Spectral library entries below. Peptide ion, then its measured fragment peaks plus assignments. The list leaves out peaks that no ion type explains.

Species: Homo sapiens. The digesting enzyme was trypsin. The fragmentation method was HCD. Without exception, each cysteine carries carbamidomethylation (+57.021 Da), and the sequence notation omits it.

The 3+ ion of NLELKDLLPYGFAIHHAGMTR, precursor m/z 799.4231
110.072 = 238 [imm H], 120.081 = 365 [imm F], 136.076 = 206 [imm Y], 175.119 = 193 [y1], 200.139 = 580 [a2], 228.134 = 887 [b2],
318.144 = 82 [internal PYG], 340.151 = 88 [b3-NH3], 357.177 = 702 [b3], 405.195 = 205 [y7++], 464.228 = 230 [y4], 470.300 = 162 [internal LKDL],
497.260 = 79 [y9++], 535.264 = 360 [y5], 599.299 = 163 [y11++], 672.325 = 781 [y6], 680.821 = 67 [y12++], 713.382 = 79 [b6],
729.356 = 999 [y13++], 785.903 = 331 [y14++], 793.749 = 320 [precursor-NH3+++], 809.382 = 578 [y7], 842.441 = 72 [y15++], 899.950 = 358 [y16++],
900.458 = 608 [y16++ M+1], 922.472 = 215 [y8], 923.468 = 218 [y8 M+1], 931.487 = 78 [b16++], 939.553 = 380 [b8], 964.014 = 329 [y17++],
1020.552 = 243 [y18++], 1085.072 = 151 [y19++], 1197.608 = 203 [y11], 1256.686 = 78 [b11], 1457.700 = 396 [y13]
Confidence: confident

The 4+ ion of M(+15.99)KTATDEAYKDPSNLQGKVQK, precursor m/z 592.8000
101.072 = 115 [imm Q], 102.056 = 104 [imm E], 129.103 = 999 [y1-H2O], 130.087 = 135 [y1-NH3], 136.076 = 205 [imm Y], 147.113 = 120 [y1],
212.140 = 122 [b2-CH4SO], 257.162 = 65 [y2-H2O], 258.146 = 119 [y2-NH3], 275.173 = 63 [y2], 276.138 = 127 [b2], 299.136 = 63 [internal PSN],
316.114 = 40 [internal DEA], 374.241 = 87 [y3], 377.186 = 47 [b3], 407.194 = 47 [internal YKD], 413.252 = 56 [internal QGKV], 541.308 = 45 [y10-NH3++],
549.818 = 73 [y10++], 559.359 = 236 [y5], 635.784 = 75 [b11++], 664.300 = 45 [b6], 670.393 = 126 [y6-NH3], 671.385 = 38 [y12++],
687.422 = 91 [y6], 776.345 = 44 [b14-NH3++], 784.849 = 41 [b14++], 793.345 = 50 [b7], 1098.620 = 47 [y10]
Confidence: confident